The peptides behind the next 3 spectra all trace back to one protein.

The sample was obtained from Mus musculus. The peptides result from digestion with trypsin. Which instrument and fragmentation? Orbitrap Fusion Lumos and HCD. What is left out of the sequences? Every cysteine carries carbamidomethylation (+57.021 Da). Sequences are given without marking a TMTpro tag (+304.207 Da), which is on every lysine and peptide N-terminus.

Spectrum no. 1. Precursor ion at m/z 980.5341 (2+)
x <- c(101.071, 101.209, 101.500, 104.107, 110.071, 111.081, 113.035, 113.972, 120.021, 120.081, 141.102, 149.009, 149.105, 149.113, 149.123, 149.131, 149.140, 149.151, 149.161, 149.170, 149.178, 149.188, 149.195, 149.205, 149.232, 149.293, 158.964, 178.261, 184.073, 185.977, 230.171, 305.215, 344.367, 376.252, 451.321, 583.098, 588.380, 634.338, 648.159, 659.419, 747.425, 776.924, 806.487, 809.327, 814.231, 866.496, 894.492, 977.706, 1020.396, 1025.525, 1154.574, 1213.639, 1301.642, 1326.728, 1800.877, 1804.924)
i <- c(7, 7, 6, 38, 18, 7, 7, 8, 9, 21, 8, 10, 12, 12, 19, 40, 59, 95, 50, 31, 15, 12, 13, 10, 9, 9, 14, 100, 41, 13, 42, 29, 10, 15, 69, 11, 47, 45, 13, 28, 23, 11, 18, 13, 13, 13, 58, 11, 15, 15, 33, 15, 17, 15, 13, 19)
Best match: AEELFMEFAHK
Probability correct: 0.99
Peak annotations:
451.321 → y1 +K
588.380 → y2 +H
659.419 → y3 +A
806.487 → y4 +F
1213.639 → y7 +FME
1326.728 → y8 +L
376.252 → b1 +A
634.338 → b3 +EE
747.425 → b4 +L
894.492 → b5 +F
1025.525 → b6 +M
1154.574 → b7 +E
1301.642 → b8 +F
866.496 → a5
110.071 → imm(H)
120.081 → imm(F)
305.215 → cleaved tag

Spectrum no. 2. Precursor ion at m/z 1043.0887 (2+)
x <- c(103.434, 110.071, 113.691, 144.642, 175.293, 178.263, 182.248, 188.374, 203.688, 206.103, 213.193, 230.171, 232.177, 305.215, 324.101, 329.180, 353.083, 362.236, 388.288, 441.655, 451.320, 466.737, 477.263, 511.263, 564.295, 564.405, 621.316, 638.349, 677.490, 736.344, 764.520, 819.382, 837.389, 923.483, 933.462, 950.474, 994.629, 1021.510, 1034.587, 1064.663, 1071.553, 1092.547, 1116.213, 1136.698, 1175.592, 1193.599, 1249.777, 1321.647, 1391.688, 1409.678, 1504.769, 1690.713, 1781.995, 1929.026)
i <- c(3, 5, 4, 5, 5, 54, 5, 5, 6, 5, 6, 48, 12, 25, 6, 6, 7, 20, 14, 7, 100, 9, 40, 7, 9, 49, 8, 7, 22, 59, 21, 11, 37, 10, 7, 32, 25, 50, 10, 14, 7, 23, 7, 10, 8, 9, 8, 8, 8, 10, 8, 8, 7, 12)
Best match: GDSGDTLAATQSLLK
Probability correct: 0.99
Peak annotations:
451.320 → y1 +K
564.405 → y2 +L
677.490 → y3 +L
764.520 → y4 +S
1064.663 → y7 +ATQ
362.236 → b1 +G
477.263 → b2 +D
564.295 → b3 +S
621.316 → b4 +G
736.344 → b5 +D
837.389 → b6 +T
950.474 → b7 +L
1021.510 → b8 +A
1092.547 → b9 +A
1193.599 → b10 +T
1321.647 → b11 +Q
819.382 → b6-H2O
1175.592 → b10-H2O
329.180 → internal QSL
305.215 → cleaved tag

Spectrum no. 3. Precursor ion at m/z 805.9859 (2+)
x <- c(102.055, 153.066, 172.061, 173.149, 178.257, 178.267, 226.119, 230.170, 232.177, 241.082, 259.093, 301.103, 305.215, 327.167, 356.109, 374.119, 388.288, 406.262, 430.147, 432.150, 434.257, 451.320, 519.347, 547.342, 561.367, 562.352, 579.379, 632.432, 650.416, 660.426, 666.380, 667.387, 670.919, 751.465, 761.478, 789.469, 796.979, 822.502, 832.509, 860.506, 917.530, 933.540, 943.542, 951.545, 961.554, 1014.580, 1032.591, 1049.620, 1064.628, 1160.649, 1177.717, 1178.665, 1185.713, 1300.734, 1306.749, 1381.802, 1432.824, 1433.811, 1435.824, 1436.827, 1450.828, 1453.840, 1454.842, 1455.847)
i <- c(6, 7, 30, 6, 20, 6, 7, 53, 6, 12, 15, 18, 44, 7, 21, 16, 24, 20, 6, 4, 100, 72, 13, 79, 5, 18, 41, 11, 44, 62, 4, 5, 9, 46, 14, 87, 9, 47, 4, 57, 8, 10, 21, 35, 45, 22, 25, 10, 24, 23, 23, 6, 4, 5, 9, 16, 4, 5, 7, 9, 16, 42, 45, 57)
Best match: ELLEATAQK
Probability correct: 0.99
Peak annotations:
451.320 → y1 +K
579.379 → y2 +Q
650.416 → y3 +A
751.465 → y4 +T
822.502 → y5 +A
951.545 → y6 +E
1064.628 → y7 +L
1177.717 → y8 +L
434.257 → b1 +E
547.342 → b2 +L
660.426 → b3 +L
789.469 → b4 +E
860.506 → b5 +A
961.554 → b6 +T
1032.591 → b7 +A
1160.649 → b8 +Q
561.367 → y2-H2O
562.352 → y2-NH3
933.540 → y6-H2O
943.542 → b6-H2O
1014.580 → b7-H2O
406.262 → a1
519.347 → a2
632.432 → a3
761.478 → a4
832.509 → a5
796.979 → parent-H2O(2+)
102.055 → imm(E)
305.215 → cleaved tag

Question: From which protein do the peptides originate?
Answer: Spectrin alpha chain, erythrocytic 1 (Spta1, P08032).